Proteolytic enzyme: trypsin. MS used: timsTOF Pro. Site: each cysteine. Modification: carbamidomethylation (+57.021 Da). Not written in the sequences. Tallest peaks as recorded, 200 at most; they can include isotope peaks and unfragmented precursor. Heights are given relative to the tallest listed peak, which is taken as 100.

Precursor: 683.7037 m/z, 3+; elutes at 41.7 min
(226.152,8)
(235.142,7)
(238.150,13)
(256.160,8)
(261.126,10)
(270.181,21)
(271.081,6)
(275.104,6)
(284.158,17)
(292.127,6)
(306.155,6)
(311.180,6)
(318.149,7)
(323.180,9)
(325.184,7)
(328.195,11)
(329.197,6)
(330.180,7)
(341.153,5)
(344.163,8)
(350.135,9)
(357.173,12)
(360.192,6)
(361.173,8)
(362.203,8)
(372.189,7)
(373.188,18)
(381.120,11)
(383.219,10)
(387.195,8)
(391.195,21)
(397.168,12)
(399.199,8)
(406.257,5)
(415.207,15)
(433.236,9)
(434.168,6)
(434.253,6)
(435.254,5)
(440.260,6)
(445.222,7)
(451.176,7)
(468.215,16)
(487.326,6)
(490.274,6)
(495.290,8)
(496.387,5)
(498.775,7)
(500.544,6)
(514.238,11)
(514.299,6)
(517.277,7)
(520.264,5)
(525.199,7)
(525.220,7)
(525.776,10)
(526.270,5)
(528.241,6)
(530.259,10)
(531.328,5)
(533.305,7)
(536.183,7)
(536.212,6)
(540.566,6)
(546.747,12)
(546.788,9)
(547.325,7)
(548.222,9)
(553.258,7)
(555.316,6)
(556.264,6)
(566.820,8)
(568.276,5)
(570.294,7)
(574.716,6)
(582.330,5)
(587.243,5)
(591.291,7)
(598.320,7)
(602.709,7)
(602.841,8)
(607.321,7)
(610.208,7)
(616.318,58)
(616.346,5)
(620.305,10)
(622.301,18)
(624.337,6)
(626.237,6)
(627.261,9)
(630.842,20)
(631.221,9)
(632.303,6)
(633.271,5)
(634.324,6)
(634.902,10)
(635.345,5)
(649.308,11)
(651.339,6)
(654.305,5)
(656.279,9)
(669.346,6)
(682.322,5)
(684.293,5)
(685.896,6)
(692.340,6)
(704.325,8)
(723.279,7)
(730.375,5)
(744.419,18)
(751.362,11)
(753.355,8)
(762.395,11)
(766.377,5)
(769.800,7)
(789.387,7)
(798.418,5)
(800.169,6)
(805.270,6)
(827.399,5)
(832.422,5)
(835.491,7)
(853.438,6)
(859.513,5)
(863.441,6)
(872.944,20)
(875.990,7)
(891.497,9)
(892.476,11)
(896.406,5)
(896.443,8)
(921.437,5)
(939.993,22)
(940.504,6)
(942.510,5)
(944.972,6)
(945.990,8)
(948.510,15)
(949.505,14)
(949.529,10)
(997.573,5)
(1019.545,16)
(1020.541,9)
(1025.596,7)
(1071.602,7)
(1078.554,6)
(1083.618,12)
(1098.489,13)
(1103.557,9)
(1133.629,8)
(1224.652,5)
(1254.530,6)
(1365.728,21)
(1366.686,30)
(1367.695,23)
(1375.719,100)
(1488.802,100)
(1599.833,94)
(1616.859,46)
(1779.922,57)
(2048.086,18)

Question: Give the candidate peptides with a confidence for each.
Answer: AVVYQIDGALAGFKPSAWR
Probability correct: 99%

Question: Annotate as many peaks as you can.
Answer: 270.18 [b3], 415.21 [y3-17], 566.82 [y10^2], 598.32 [y5-18], 616.32 [y5], 630.84 [y12^2], 744.42 [y6], 891.50 [y7], 939.99 [y17^2], 940.50 [y17^2 13C], 948.51 [y8], 949.51 [y8 13C], 1019.55 [y9], 1020.54 [y9 13C], 1375.72 [y13], 1488.80 [y14], 1616.86 [y15], 1779.92 [y16]